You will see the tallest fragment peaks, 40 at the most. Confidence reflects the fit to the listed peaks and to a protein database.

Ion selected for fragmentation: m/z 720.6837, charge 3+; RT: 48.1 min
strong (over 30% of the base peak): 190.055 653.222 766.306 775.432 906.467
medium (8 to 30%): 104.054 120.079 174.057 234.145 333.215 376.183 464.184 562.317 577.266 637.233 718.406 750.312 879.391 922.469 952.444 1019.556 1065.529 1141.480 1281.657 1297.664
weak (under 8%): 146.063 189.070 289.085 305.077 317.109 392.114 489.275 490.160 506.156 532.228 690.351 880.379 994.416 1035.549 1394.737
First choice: (+42.01)-M(+15.99)DSNFLIDFLMGGVSAAVSK
Confidence: 0.99
Modified residues: acetylation on the N-terminus and oxidation on M1; Theoretical neutral mass: 2159.0279 Da; Bonds covered: 15 of 19; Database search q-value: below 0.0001; Measured neutral mass: 2159.029 Da; Residues whose order the peaks leave open: G13-V14, S15-A17, S19-K20
Fragment assignments: 775.432: y9, 906.467: y10, 653.222: b5, 190.055: b1, 766.306: b6, 718.406: y8, 120.079: immonium F, 562.317: y6, 1281.657: y13, 879.391: b7, 1019.556: y11, 104.054: immonium M, 234.145: y2, 1141.480: b9, 333.215: y3, 1394.737: y14, 317.109: int(DSN), 392.114: b3, 506.156: b4, 994.416: b8, 305.077: b2, 189.070: int(MG)

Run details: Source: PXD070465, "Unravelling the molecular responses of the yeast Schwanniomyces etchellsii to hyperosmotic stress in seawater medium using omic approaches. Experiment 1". The sample: organism: Schwanniomyces etchellsii; strain: CECT 11406; material: yeast cells. enzyme=trypsin. Data were collected on TripleTOF 6600+.